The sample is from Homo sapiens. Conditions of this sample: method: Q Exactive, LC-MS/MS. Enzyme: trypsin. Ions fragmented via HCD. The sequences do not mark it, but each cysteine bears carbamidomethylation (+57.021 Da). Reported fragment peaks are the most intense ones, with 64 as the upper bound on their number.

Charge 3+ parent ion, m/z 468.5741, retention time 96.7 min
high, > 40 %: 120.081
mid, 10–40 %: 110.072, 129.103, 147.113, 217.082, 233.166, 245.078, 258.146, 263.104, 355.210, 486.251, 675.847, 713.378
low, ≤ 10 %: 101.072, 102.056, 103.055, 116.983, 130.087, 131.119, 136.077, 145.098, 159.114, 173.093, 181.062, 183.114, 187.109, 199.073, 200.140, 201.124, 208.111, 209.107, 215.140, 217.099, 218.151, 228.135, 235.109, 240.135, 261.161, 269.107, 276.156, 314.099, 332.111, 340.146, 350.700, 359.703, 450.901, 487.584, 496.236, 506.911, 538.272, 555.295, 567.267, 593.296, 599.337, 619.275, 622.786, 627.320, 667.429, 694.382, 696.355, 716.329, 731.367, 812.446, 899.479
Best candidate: IFN[Deamidated]ESVNIMHAK, 99%
PTMs: deamidation on N3
Monoisotopic mass: 1402.6915 Da
Share of listed intensity explained: 69%
Bonds covered: 9 of 11
Neutral mass: 1402.700 Da
Stretches of unproven order: I1-F2, N3-E4
Peaks accounted for: 102.056 -> immonium E, 110.072 -> immonium H, 120.081 -> immonium F, 129.103 -> y1-H2O, 130.087 -> y1-NH3, 147.113 -> y1, 159.114 -> int(SV-CO), 187.109 -> int(SV), 199.073 -> int(ES-H2O), 200.140 -> y2-H2O, 201.124 -> y2-NH3, 217.082 -> int(ES), 218.151 -> y2, 228.135 -> int(NI), 233.166 -> a2, 235.109 -> int(FN[Deamidated]-CO), 245.078 -> int(N[Deamidated]E), 261.161 -> b2, 263.104 -> int(FN[Deamidated]), 269.107 -> int(MH), 314.099 -> int(N[Deamidated]ES-H2O), 332.111 -> int(N[Deamidated]ES), 340.146 -> int(MHA), 355.210 -> y3, 486.251 -> y4, 496.236 -> int(NIMH), 599.337 -> y5, 696.355 -> y6-NH3, 713.378 -> y6, 812.446 -> y7, 899.479 -> y8